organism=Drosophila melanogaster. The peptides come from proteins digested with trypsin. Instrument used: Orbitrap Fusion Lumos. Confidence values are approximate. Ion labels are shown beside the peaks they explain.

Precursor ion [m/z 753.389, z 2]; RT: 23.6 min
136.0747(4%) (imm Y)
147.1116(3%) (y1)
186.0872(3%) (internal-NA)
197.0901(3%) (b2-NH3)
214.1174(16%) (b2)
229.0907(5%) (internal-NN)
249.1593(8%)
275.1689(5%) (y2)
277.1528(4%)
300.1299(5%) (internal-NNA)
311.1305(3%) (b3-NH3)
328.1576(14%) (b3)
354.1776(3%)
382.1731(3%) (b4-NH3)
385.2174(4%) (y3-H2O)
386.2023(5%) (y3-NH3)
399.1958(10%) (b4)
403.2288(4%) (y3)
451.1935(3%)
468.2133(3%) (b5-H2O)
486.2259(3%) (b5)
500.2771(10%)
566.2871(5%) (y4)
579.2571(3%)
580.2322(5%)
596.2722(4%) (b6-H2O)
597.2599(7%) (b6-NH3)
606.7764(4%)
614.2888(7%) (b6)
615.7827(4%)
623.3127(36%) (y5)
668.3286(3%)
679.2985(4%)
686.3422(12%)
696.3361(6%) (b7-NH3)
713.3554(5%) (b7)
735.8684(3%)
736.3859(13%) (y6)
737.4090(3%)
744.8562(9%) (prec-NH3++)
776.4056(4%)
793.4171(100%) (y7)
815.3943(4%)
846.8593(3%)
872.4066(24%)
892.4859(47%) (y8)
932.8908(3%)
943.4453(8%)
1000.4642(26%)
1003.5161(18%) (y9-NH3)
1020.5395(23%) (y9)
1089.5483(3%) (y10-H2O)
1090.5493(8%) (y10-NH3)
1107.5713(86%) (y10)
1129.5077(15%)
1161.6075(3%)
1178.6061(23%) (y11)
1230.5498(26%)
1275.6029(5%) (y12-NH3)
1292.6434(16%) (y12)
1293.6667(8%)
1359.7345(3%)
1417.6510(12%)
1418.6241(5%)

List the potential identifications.
- VNNASQVGLGYQQK 0.99
Looks chimeric with: IYTEGAGEGEPEVR, 2+, precursor 753.86. Ions: b2 = 277.15 | y4 = 500.28 | y6 = 686.34 | y8 = 872.41 | y9 = 943.45 | y10 = 1000.46 | y11 = 1129.51 | y12 = 1230.55